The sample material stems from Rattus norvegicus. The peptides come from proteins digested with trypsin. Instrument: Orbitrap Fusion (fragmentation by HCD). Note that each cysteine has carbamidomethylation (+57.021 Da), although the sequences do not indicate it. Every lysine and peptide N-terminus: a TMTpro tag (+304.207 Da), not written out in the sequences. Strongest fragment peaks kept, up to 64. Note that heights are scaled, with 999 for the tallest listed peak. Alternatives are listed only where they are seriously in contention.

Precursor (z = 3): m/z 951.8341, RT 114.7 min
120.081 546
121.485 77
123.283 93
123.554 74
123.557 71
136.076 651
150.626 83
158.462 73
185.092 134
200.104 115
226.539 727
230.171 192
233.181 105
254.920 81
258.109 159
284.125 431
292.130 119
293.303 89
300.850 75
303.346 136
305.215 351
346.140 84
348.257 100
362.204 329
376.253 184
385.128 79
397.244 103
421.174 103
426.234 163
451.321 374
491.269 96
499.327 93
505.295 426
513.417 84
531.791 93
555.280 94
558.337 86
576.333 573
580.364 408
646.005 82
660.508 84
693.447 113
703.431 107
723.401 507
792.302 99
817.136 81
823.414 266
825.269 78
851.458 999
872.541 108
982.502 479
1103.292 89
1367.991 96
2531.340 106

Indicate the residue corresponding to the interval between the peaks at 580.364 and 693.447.
The residue mass of leucine or isoleucine (L/I) is 113.084, which matches the gap of 113.083.

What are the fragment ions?
120.08 imm. F, 136.08 imm. Y, 200.10 int AQ, 258.11 int QE, 292.13 int YQ, 305.22 tag ion, 348.26 a1, 376.25 b1, 421.17 int YQE, 451.32 y1, 505.30 b2, 576.33 b3, 580.36 y2, 693.45 y3, 723.40 b4, 851.46 b5, 982.50 b6

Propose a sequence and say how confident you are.
AEAFQMYQEAAQLDM(+15.99)LLEK 0.99